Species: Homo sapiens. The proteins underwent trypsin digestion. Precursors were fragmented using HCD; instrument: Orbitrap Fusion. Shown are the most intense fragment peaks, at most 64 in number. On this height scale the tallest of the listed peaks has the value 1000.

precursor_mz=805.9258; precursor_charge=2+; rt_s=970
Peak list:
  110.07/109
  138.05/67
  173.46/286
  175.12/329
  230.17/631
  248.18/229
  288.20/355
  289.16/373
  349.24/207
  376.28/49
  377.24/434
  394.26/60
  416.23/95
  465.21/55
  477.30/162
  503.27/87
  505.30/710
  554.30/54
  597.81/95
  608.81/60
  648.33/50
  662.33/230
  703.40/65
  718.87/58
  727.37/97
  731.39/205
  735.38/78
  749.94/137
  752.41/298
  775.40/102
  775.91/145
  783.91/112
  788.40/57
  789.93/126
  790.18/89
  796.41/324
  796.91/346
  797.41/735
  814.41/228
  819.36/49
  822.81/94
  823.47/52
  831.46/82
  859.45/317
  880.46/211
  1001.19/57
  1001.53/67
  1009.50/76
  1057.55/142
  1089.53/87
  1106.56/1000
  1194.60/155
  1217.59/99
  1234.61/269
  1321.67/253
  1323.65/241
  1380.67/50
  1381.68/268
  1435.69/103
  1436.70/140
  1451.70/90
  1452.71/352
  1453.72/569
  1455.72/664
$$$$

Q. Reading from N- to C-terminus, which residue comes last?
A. Arginine, i.e. R.

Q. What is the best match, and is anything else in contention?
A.
#1 (tmt)-FQPEQPTHEIR, probability 99%

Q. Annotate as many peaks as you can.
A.
ion	m/z
y9	1106.56
precursor-17(2+)	797.41
b2	505.30
intact tag	230.17
b1	377.24
y2	288.20
y1	175.12
b5	859.45
y6	752.41
y10	1234.61
b9	1323.65
b9(2+)	662.33
y7	880.46
a1	349.24
b4	731.39
a2	477.30
b8	1194.60
b7	1057.55
Imm-H	110.07
y10-17	1217.59
b8(2+)	597.81
y9-17	1089.53
a5	831.46
y6-17	735.38
y8	1009.50
a4	703.40
y10-18(2+)	608.81
b10(2+)	718.87
PTHE internal	465.21
y4	554.30

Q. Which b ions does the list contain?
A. b1, b2, b4, b5, b7, b8, b9 and b10.

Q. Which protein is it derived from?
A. Testis-specific serine/threonine-protein kinase 4 (TSSK4, Q6SA08), residues 296 to 306.

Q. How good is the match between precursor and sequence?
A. Taking 805.9280 as the calculated m/z, the error equals -2.8 ppm.